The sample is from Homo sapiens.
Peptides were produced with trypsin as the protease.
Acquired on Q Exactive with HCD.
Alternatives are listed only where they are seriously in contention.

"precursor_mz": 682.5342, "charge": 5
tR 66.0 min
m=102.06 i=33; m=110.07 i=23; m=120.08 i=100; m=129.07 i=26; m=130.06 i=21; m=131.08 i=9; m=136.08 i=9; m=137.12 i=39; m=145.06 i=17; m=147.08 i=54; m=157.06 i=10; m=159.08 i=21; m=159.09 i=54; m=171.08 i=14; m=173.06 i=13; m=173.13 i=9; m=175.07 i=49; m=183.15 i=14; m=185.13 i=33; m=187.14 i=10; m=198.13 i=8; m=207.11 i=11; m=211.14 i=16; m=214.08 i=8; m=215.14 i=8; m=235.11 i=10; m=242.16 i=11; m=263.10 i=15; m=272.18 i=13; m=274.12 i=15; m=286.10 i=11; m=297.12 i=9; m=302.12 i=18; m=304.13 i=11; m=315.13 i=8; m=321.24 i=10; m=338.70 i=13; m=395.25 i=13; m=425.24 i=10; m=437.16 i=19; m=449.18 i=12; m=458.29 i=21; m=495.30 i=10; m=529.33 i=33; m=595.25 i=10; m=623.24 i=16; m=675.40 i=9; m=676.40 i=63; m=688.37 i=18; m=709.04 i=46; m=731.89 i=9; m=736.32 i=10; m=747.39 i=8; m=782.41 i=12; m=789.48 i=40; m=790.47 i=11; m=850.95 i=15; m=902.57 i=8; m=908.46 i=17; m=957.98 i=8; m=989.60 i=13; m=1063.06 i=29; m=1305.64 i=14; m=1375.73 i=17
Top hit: SSFDWLTGSSTDPLVDHTSPSSDSLLFAHK(+8)R(+10) (99%)
Mods: a heavy SILAC label on K30 and a heavy SILAC label on R31
Matched intensity: 79%
Bond coverage: 20 of 30
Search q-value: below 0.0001
Source protein: DNA-dependent protein kinase catalytic subunit (PRKDC, P78527)
Location: 2654-2684
Residues the ladder does not order: F3-D4, T7-T11, P13-L14, P20-D23
Ion assignments: y1 = 185.13 | y2 = 321.24 | y3 = 458.29 | y4 = 529.33 | y5 = 676.40 | y5++ = 338.70 | y6 = 789.48 | y6++ = 395.25 | y7 = 902.57 | y8 = 989.60 | y8++ = 495.30 | y12 = 1375.73 | y12++ = 688.37 | y13++ = 731.89 | y14++ = 782.41 | y15++ = 850.95 | y16++ = 908.46 | y17++ = 957.98 | y19++ = 1063.06 | y19+++ = 709.04 | y20+++ = 747.39 | b2 = 175.07 | b4 = 437.16 | b5 = 623.24 | b6 = 736.32 | b2-H2O = 157.06 | b3-H2O = 304.13 | a2 = 147.08 | a5 = 595.25 | int(TG-CO) = 131.08 | int(GS) = 145.06 | int(TG) = 159.08 | int(PL-CO) = 183.15 | int(LT-CO) = 187.14 | int(SF-CO) = 207.11 | int(PL) = 211.14 | int(LT) = 215.14 | int(SF) = 235.11 | int(FD) = 263.10 | int(DW-CO) = 274.12 | int(DW) = 302.12 | int(DPLV) = 425.24 | int(FDW) = 449.18 | Imm-H = 110.07 | Imm-F = 120.08 | Imm-W = 159.09